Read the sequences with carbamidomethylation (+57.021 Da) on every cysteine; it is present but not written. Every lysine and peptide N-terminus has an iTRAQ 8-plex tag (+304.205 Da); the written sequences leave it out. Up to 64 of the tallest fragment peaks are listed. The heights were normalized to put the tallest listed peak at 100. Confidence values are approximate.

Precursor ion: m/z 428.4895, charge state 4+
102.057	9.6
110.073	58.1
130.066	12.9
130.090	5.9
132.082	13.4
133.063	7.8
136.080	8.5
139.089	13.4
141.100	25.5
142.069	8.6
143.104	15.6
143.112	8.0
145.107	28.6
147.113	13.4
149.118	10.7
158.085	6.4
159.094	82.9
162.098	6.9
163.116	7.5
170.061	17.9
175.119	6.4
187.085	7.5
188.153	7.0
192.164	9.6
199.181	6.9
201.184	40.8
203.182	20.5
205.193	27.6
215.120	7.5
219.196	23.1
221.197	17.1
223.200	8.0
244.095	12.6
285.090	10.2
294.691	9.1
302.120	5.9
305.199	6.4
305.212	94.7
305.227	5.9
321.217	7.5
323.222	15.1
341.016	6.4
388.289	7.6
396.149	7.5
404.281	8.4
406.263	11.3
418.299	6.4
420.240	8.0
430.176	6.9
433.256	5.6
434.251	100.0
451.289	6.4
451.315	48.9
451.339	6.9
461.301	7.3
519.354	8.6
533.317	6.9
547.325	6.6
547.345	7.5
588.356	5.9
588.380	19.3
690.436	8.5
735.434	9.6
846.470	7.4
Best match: ELWDQFHK [0.98]
Mods: only the fixed ones; Error: -3.6 ppm; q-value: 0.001; Precursor neutral mass: 1709.929 Da; Residues the ladder does not order: W3-Q5
Peak assignments: 110.073 [imm H] | 159.094 [imm W] | 294.691 [y2(2+)] | 305.212 [cleaved tag] | 406.263 [a1] | 434.251 [b1] | 451.315 [y1] | 519.354 [a2] | 547.345 [b2] | 588.380 [y2] | 735.434 [y3] | 846.470 [y4-17]

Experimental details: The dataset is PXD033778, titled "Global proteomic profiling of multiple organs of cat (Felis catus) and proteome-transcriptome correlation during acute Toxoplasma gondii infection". The sample was prepared from Felis catus. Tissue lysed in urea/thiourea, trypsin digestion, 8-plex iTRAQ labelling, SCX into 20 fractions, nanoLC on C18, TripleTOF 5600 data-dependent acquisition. Conditions of this sample: time: 7 days post-infection. The enzyme used for digestion was trypsin. The instrument used was TripleTOF 5600.